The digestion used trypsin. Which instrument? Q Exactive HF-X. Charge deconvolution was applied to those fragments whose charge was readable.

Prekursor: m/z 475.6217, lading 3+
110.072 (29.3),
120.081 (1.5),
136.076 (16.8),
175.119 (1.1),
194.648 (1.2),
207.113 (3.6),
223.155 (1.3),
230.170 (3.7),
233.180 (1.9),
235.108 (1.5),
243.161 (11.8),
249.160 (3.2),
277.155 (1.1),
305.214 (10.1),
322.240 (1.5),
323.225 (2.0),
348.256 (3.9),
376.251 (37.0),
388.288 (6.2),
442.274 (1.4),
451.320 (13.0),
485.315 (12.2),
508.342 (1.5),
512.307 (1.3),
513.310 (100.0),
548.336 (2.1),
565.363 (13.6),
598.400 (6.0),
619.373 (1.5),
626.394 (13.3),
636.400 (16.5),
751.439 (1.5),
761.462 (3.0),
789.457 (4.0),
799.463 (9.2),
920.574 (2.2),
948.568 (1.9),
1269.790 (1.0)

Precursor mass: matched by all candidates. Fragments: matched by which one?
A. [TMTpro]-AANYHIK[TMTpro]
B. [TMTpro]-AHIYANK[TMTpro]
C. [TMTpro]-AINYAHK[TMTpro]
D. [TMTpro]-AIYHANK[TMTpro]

[TMTpro]-AHIYANK[TMTpro], option B. b and y ions matched in the spectrum: 2 for A, 8 for B, 2 for C and 5 for D.

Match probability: 0.99
Fragment ions: b2 (513.310) | b1 (376.251) | Imm-H (110.072) | Imm-Y (136.076) | y3 (636.400) | y2 (565.363) | b3 (626.394) | y1 (451.320) | a2 (485.315) | cleaved tag (305.214) | y4 (799.463) | a3 (598.400) | b4 (789.457) | a1 (348.256) | internal YA-CO (207.113) | internal IY-CO (249.160) | a4 (761.462) | y2-NH3 (548.336) | internal YA (235.108) | y3-NH3 (619.373) | internal IY (277.155)